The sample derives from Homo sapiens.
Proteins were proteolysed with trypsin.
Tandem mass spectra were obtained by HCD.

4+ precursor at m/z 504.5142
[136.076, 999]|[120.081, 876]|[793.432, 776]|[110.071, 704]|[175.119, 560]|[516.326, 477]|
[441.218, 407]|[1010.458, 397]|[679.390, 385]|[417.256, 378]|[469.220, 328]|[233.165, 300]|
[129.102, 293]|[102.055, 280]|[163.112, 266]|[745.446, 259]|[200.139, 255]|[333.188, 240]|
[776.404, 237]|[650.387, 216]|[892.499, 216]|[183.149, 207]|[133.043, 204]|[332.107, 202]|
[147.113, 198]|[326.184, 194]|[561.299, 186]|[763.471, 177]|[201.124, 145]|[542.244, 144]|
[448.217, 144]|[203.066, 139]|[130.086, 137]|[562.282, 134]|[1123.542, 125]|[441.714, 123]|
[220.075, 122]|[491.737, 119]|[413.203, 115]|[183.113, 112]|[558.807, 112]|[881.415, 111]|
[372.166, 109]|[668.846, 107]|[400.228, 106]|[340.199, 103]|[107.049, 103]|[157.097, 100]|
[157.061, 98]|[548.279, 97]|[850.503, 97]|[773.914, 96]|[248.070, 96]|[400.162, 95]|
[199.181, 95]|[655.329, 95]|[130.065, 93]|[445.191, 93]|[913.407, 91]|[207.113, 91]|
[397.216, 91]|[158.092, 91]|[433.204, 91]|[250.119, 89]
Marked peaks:
y1 +R 175.119
y3 +NK 417.256
y4 +V 516.326
y5 +Y 679.390
y5^2 340.199
y6 +N 793.432
y6^2 397.216
y7 +V 892.499
y11^2 668.846
y13^2 +PL 773.914
b4 469.220
b8 881.415
b9 +E 1010.458
b10 +L 1123.542
y1-NH3 158.092
y3-NH3 400.228
y6-NH3 776.404
y9-H2O^2 558.807
a2 157.097
internal-LS-H2O 183.113
internal-LS 201.124
internal-SD 203.066
internal-SDE 332.107
internal-SFH 372.166
internal-PLSD 413.203
internal-LSDE 445.191
internal-PLSDE 542.244
internal-PLSDEL 655.329
E immonium 102.055
H immonium 110.071
F immonium 120.081
Y immonium 136.076
Candidates, best first:
#1 PSFHPLSDELVNYVNKR (99%)
Calculated monoisotopic mass: 2014.0272 Da
From protein: Cathepsin B (CTSB, P07858)
Protein positions: 21-37
Organism: Homo sapiens
Neutral mass: 2014.028 Da